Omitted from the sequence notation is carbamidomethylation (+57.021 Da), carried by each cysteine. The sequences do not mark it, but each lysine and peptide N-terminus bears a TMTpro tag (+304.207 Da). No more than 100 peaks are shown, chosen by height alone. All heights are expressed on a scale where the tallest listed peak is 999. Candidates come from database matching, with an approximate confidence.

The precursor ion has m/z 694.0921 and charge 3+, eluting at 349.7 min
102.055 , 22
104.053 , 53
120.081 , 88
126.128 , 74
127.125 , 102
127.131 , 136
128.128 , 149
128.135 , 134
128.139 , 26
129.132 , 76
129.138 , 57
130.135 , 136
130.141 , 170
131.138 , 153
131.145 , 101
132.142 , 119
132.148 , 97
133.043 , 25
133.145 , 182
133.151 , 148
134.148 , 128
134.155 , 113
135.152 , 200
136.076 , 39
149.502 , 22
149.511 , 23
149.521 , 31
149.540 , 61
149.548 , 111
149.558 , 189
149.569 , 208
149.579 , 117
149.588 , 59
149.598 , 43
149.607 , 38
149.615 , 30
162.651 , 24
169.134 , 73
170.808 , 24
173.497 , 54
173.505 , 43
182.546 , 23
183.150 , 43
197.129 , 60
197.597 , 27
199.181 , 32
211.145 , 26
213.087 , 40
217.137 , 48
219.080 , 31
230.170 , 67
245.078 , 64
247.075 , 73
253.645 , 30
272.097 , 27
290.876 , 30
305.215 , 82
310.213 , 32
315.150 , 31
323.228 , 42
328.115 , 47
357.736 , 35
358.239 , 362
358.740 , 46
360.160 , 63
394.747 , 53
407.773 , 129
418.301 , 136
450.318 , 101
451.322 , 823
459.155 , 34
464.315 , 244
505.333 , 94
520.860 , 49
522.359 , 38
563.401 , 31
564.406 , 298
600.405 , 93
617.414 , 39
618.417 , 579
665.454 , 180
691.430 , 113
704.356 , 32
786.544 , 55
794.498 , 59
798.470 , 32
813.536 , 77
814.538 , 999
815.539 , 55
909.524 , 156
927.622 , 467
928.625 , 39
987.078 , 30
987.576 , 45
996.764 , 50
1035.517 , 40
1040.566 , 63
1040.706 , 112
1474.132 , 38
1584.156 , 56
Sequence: ISLPVILMDETLK, very high, 99%
Molecular formula: C83[13C]14H168N16[15N]4O26S; Precursor error: +1.6 ppm; Bond coverage: 11 of 12; From protein: Sarcoplasmic/endoplasmic reticulum calcium ATPase 2 (Atp2a2, O55143); Residues: 972-984; Precursor neutral mass: 2079.254 Da
Explained peaks: b5 (814.538), y1 (451.322), b3 (618.417), b6 (927.622), y2 (564.406), tag reporter (135.152), tag reporter (133.145), y3 (665.454), tag reporter (130.141), y5 (909.524), tag reporter (131.138), tag reporter (128.128), tag reporter (133.151), tag reporter (127.131), tag reporter (130.135), b1 (418.301), tag reporter (128.135), tag reporter (134.148), tag reporter (132.142), tag reporter (134.155), b7 (1040.706), tag reporter (127.125), tag reporter (131.145), tag reporter (132.148), b2 (505.333), b3-H2O (600.405), intact tag (305.215), tag reporter (129.132), tag reporter (126.128), int. PV-CO (169.134), int. MD (247.075), int. DE (245.078), int. LMD (360.160), y6 (1040.566), int. PV (197.129), y4 (794.498), tag reporter (129.138), a5 (786.544), b5 M+1 (815.539), imm. M (104.053), int. LP-CO (183.150), b6 M+1 (928.625), int. LPV (310.213), int. MD-CO (219.080), int. LP (211.145), tag reporter (128.139), imm. E (102.055)

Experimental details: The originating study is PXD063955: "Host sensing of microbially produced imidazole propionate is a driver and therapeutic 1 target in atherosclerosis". Material from Mus musculus was analysed. Digestion: trypsin. Setup: Orbitrap Fusion, HCD.